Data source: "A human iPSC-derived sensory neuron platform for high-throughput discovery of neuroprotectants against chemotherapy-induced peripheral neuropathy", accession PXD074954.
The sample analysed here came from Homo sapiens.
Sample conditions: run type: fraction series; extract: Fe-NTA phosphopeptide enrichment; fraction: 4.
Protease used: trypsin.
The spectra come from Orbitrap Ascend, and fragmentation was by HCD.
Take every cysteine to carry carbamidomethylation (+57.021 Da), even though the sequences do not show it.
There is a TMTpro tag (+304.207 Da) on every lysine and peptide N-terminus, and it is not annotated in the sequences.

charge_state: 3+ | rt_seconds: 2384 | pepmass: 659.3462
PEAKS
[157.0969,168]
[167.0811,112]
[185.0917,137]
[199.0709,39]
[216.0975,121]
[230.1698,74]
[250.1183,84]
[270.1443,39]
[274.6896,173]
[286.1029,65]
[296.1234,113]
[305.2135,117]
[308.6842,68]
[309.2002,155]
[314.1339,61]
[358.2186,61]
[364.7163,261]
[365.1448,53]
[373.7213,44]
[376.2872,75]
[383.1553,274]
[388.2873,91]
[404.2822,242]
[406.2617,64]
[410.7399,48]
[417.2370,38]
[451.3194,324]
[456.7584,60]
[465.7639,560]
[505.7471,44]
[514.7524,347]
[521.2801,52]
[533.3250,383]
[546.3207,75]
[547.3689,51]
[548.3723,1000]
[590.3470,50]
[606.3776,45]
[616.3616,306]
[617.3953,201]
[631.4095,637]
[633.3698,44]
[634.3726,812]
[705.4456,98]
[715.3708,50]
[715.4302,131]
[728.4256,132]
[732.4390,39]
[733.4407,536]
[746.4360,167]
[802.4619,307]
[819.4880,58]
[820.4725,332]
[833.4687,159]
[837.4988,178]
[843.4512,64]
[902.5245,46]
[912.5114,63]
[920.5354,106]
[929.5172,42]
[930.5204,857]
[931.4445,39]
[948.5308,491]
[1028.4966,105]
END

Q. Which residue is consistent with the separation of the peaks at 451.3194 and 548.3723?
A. That is a gap of 97.0529, so it matches proline (P) (residue mass 97.0528).

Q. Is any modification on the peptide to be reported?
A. Yes, record phosphorylation on S10.

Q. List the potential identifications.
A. VETVSQPSES[+79.9663]PK, 0.99

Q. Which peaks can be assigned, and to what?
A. 157.0969 internal-PS-CO; 167.0811 internal-PS-H2O; 185.0917 internal-PS; 216.0975 internal-SQ; 274.6896 y2²⁺; 296.1234 internal-PSE-H2O; 305.2135 whole tag; 309.2002 y3-H3PO4²⁺; 314.1339 internal-PSE; 373.7213 y4-H3PO4²⁺; 376.2872 a1; 404.2822 b1; 417.2370 y5-H3PO4²⁺; 451.3194 y1; 465.7639 y6-H3PO4²⁺; 505.7471 y6-H2O²⁺; 514.7524 y6²⁺; 533.3250 b2; 548.3723 y2; 606.3776 a3; 616.3616 b3-H2O; 617.3953 y3-H3PO4; 634.3726 b3; 705.4456 a4; 715.3708 y3; 715.4302 b4-H2O; 733.4407 b4; 746.4360 y4-H3PO4; 802.4619 b5-H2O; 820.4725 b5; 833.4687 y5-H3PO4; 920.5354 a6; 930.5204 b6-H2O; 931.4445 y5; 948.5308 b6; 1028.4966 y6

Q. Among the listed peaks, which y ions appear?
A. y1, y2, y3, y5 and y6.

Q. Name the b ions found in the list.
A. b1, b2, b3, b4, b5 and b6.

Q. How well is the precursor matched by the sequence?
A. The mass error is +0.4 ppm, as the calculated m/z is 659.3460.

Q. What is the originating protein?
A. Protein SCAF11 (SCAF11, Q99590), residues 767 to 778.